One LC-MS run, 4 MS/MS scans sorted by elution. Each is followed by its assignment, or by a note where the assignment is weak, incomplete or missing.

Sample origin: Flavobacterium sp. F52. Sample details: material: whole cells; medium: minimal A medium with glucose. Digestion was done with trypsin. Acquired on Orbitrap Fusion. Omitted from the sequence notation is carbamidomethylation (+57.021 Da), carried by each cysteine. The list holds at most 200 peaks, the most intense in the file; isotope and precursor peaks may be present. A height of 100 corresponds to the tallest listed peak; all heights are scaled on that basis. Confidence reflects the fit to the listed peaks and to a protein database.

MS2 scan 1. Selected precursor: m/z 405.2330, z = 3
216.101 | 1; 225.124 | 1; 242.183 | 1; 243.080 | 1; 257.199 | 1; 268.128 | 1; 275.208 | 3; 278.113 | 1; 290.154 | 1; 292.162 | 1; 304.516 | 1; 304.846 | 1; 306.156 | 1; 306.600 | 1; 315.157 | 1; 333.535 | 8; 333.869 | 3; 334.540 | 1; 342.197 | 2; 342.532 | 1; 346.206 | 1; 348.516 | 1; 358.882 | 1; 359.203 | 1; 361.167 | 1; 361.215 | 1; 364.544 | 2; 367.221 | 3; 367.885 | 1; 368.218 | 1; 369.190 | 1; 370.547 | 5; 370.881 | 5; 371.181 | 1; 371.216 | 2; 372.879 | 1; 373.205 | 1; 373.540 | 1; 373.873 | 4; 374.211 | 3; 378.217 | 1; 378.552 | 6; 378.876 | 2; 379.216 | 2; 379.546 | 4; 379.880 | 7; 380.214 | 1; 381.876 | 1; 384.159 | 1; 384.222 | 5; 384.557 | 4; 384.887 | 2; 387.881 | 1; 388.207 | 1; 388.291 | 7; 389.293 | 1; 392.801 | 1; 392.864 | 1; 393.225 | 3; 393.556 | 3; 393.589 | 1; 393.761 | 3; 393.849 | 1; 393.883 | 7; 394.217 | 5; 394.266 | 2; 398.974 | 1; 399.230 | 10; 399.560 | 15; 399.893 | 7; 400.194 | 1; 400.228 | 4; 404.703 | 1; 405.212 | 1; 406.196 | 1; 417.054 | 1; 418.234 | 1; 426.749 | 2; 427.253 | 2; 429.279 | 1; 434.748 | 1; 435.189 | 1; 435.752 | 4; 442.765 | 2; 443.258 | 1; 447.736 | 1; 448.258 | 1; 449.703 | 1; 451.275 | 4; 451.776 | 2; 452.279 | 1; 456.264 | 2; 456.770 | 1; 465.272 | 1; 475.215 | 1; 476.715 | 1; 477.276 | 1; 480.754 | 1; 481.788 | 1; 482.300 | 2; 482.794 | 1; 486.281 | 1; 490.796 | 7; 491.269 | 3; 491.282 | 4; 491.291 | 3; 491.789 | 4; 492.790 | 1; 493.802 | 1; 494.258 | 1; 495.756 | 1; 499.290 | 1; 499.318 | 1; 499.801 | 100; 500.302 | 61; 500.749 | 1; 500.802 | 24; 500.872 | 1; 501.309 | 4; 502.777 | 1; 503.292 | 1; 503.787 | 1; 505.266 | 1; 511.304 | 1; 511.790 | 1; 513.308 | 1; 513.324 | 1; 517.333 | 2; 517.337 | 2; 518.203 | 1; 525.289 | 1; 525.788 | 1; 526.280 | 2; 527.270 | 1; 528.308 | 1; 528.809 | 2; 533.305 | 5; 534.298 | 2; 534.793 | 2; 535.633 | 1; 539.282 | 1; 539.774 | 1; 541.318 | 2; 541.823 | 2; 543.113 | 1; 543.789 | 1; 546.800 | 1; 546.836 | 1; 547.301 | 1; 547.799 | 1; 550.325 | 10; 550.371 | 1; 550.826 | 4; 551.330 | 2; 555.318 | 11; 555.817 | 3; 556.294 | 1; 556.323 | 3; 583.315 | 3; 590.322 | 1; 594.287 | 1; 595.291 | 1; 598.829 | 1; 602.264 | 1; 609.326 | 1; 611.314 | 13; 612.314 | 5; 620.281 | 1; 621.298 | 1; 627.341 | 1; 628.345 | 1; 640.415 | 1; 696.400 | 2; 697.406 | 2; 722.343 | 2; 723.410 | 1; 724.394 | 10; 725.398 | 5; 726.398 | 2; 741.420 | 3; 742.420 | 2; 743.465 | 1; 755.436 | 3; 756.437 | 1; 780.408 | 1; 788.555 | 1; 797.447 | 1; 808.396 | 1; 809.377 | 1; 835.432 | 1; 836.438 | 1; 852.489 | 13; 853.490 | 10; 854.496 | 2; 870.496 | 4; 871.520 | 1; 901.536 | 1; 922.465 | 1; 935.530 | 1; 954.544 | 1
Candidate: NTPDRLEIKK [confident]
Matched peaks: 242.183 = IK internal, 275.208 = y2, 333.535 = y8(3+), 333.869 = y8(3+)+i, 367.221 = y9(3+), 369.190 = PDR internal, 388.291 = y3, 389.293 = y3+i, 393.761 = y6(2+), 399.230 = precursor-H2O(3+), 399.560 = precursor-NH3(3+), 399.893 = precursor-NH3(3+)+i, 400.228 = precursor-NH3(3+)+2i, 442.765 = y7-NH3(2+), 451.275 = y7(2+), 451.776 = y7(2+)+i, 452.279 = y7(2+)+2i, 490.796 = y8-H2O(2+), 491.291 = y8-NH3(2+), 491.789 = y8-NH3(2+)+i, 499.318 = y4-H2O, 499.801 = y8(2+), 500.302 = y8(2+)+i, 500.802 = y8(2+)+2i, 517.333 = y4, 525.289 = b9-H2O(2+), 525.788 = b9-H2O(2+)+i, 534.298 = b9(2+), 541.318 = y9-H2O(2+), 541.823 = y9-H2O(2+)+i, 550.325 = y9(2+), 550.826 = y9(2+)+i, 551.330 = y9(2+)+2i, 611.314 = PDRLE internal, 612.314 = PDRLE internal+i, 724.394 = PDRLEI internal, 725.398 = PDRLEI internal+i, 726.398 = PDRLEI internal+2i, 808.396 = b7-H2O, 809.377 = b7-NH3, 901.536 = y7, 922.465 = b8-NH3

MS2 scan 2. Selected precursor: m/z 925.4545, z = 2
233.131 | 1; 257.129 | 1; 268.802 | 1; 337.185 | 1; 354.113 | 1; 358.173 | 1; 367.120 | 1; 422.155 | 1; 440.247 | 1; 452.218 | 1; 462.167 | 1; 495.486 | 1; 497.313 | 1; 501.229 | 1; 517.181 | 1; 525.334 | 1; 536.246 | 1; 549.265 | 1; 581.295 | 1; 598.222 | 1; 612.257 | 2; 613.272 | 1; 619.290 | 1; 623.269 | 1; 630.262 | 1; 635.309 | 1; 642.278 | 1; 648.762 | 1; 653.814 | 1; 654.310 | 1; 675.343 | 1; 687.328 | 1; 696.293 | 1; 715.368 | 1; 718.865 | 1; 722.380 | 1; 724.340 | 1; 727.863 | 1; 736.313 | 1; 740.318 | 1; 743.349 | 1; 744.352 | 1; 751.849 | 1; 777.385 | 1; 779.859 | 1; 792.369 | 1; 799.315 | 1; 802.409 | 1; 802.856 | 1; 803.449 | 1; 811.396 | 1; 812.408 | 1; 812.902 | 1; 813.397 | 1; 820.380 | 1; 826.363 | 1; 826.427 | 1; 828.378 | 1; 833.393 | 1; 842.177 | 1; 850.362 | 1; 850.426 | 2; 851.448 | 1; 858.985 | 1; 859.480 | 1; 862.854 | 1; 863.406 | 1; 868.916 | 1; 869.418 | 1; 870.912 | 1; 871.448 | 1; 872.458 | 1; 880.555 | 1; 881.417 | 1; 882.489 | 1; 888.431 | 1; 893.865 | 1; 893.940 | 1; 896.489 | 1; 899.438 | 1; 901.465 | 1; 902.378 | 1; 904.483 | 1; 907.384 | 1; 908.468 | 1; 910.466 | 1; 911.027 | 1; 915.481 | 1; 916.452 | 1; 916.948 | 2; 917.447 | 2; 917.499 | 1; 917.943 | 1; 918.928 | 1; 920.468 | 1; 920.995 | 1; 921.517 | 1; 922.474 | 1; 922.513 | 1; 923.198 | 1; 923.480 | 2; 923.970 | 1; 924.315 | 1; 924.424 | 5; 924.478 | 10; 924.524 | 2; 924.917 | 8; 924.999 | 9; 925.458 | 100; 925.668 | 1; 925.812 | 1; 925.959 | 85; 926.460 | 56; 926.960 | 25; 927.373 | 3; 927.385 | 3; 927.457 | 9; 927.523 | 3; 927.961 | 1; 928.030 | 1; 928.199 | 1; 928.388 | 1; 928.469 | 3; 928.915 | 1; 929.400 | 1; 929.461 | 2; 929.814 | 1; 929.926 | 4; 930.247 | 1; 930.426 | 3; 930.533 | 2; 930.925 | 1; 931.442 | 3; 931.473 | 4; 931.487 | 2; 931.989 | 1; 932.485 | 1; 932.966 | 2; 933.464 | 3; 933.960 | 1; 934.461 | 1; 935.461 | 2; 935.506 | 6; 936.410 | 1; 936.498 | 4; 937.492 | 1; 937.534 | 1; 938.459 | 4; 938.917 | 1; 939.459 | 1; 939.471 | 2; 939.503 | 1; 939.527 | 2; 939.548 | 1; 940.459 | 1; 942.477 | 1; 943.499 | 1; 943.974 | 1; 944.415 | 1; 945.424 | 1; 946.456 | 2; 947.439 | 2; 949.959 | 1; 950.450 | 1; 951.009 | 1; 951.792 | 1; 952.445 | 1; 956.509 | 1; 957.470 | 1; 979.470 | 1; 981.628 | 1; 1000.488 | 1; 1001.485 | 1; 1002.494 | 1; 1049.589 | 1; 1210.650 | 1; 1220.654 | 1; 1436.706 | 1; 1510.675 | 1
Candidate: IDGQSEIKEPIGMYGGR [probable]
Matched peaks: 452.218 = y4, 501.229 = b5, 549.265 = b10(2+), 612.257 = b6-H2O, 623.269 = y6-NH3, 630.262 = b6, 675.343 = y12(2+), 718.865 = y13(2+), 743.349 = b7, 802.409 = y15-H2O(2+), 811.396 = y15(2+), 833.393 = y8-NH3, 850.426 = y8, 868.916 = y16(2+), 869.418 = y16(2+)+i, 871.448 = b8, 872.458 = b8+i, 916.452 = precursor-H2O(2+), 916.948 = precursor-NH3(2+), 917.447 = precursor-NH3(2+)+i, 917.943 = precursor-NH3(2+)+2i, 925.458 = precursor(2+), 925.959 = precursor(2+)+i, 926.460 = precursor(2+)+2i, 926.960 = precursor(2+)+3i, 979.470 = y9, 1000.488 = b9, 1001.485 = b9+i, 1002.494 = b9+2i, 1210.650 = b11, 1220.654 = y11, 1436.706 = y13

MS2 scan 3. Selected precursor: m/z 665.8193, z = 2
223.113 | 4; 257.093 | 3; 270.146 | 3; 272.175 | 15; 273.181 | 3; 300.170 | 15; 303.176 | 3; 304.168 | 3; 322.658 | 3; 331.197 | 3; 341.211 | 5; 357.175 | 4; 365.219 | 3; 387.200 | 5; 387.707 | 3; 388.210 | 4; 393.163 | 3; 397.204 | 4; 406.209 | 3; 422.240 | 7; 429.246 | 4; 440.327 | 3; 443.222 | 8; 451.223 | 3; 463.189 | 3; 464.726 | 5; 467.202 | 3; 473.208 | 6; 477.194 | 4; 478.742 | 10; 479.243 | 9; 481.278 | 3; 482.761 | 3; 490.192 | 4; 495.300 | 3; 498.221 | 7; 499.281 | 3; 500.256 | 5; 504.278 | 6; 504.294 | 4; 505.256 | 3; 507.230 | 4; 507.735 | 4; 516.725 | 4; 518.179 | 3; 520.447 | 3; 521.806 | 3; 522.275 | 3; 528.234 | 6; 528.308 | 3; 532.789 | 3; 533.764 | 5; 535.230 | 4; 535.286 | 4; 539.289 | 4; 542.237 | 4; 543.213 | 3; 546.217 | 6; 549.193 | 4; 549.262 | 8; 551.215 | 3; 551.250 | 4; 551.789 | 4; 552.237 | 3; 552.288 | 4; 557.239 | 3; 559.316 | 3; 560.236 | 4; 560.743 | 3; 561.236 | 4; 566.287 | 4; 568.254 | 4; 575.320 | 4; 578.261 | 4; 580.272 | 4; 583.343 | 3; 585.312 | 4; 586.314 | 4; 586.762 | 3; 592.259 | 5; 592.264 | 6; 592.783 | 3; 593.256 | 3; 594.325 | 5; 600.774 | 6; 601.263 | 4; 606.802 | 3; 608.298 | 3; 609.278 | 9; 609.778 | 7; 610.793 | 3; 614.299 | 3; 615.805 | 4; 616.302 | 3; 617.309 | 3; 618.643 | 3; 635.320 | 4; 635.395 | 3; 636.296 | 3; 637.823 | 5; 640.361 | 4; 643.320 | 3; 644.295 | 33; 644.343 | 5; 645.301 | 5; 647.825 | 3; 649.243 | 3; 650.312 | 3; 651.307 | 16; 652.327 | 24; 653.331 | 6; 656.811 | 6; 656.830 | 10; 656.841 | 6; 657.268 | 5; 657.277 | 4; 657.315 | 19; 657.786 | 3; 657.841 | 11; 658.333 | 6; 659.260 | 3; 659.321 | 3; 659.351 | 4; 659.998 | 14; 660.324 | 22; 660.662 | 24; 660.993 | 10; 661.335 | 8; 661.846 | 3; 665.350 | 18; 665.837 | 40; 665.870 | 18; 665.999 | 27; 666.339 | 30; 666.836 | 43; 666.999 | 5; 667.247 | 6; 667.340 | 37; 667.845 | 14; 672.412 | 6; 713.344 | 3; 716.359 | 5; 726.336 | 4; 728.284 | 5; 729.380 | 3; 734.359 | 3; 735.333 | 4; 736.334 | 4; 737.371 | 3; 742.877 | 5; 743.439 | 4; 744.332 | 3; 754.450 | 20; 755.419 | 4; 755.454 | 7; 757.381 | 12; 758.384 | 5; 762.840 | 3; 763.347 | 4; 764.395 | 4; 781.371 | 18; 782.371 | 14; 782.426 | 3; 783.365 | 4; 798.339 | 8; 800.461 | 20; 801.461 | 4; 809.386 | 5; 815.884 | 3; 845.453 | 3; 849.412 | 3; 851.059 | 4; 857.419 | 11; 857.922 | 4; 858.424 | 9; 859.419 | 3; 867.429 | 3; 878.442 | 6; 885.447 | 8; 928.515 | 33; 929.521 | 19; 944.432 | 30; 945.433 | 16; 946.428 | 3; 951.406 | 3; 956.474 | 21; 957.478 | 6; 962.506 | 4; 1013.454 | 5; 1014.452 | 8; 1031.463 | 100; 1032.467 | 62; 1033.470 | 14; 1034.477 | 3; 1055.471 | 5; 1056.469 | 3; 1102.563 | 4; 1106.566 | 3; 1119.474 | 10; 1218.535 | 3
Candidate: LWSYETEGFAK [confident]
Matched peaks: 272.175 = a2, 273.181 = a2+i, 300.170 = b2, 365.219 = y3, 387.200 = b3, 422.240 = y4, 507.230 = y9-H2O(2+), 507.735 = y9-H2O(2+)+i, 609.278 = y10(2+), 609.778 = y10(2+)+i, 652.327 = y6, 653.331 = y6+i, 656.811 = precursor-H2O(2+), 781.371 = y7, 782.371 = y7+i, 944.432 = y8, 945.433 = y8+i, 1013.454 = y9-H2O, 1031.463 = y9, 1032.467 = y9+i, 1033.470 = y9+2i, 1034.477 = y9+3i

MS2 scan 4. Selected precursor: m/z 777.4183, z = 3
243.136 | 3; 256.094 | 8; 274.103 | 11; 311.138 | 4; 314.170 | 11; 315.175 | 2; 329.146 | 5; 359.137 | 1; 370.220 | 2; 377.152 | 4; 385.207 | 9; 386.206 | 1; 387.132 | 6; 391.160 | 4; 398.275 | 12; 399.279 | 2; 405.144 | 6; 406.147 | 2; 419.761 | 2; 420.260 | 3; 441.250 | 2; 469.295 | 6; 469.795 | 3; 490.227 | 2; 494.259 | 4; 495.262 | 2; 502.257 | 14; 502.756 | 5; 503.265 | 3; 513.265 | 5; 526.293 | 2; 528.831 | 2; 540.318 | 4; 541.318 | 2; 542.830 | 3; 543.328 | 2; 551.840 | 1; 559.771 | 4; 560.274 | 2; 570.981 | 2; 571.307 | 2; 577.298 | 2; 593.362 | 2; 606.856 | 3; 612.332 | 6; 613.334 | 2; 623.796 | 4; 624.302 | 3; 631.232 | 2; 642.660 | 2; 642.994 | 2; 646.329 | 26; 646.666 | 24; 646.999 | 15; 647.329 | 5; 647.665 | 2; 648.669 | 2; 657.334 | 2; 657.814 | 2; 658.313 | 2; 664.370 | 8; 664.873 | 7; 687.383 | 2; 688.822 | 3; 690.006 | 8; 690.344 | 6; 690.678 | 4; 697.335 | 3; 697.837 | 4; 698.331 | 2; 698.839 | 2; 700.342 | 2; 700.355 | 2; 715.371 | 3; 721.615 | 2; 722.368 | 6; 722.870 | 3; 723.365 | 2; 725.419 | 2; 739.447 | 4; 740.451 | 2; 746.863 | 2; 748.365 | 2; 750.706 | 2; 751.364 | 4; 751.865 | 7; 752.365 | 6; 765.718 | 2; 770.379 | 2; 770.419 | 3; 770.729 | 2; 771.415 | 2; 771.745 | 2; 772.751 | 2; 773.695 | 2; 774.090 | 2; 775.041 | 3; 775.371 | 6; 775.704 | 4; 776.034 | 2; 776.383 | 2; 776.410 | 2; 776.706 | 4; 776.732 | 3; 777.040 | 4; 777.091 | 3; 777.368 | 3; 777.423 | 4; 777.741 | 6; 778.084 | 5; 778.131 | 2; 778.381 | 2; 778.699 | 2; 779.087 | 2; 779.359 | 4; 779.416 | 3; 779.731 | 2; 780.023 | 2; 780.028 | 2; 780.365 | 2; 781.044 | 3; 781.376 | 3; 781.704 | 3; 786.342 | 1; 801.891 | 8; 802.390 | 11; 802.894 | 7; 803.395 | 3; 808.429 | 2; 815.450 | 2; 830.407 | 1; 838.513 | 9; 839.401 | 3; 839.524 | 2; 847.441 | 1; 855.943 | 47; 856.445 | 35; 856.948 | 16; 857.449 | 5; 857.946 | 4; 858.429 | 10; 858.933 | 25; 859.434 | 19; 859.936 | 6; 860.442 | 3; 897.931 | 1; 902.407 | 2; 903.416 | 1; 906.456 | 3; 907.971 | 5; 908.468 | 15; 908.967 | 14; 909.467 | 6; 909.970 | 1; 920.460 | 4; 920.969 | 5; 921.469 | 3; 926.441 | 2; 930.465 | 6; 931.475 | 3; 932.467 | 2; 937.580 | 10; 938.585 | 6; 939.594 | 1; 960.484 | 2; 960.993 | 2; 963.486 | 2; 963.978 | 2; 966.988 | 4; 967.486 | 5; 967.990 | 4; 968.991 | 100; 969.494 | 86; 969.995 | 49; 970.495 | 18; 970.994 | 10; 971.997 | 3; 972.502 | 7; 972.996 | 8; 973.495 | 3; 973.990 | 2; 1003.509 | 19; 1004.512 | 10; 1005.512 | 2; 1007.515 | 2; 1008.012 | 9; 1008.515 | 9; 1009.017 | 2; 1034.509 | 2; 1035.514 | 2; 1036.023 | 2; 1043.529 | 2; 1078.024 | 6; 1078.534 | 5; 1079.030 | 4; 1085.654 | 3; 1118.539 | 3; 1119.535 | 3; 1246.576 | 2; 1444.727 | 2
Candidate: KLGVPPFVVFQDPSIEDMALK [possible]; or KLGVPPFVVFQDPSLEDMALK [possible]
These differ only by I and L, which have the same mass.
Matched peaks (first sequence): 391.160 = FQD internal, 398.275 = b4, 399.279 = b4+i, 419.761 = b8(2+), 441.250 = VPPF internal, 469.295 = b9(2+), 469.795 = b9(2+)+i, 490.227 = VFQD internal, 502.257 = y9(2+), 502.756 = y9(2+)+i, 540.318 = PPFVV internal, 541.318 = PPFVV internal+i, 542.830 = b10(2+), 543.328 = b10(2+)+i, 559.771 = y10(2+), 560.274 = y10(2+)+i, 577.298 = y5, 606.856 = b11(2+), 623.796 = y11(2+), 624.302 = y11(2+)+i, 664.370 = b12(2+), 664.873 = b12(2+)+i, 687.383 = PPFVVF internal, 688.822 = y12-NH3(2+), 697.335 = y12(2+), 697.837 = y12(2+)+i, 739.447 = b7, 740.451 = b7+i, 746.863 = y13(2+), 802.390 = y7-NH3, 803.395 = y7-NH3+i, 838.513 = b8, 839.524 = b8+i, 906.456 = y8, 937.580 = b9, 938.585 = b9+i, 939.594 = b9+2i, 966.988 = y17(2+), 967.486 = y17(2+)+i, 967.990 = y17(2+)+2i, 1003.509 = y9, 1004.512 = y9+i, 1005.512 = y9+2i, 1007.515 = y18-H2O(2+), 1008.012 = y18-NH3(2+), 1008.515 = y18-NH3(2+)+i, 1009.017 = y18-NH3(2+)+2i, 1118.539 = y10, 1119.535 = y10+i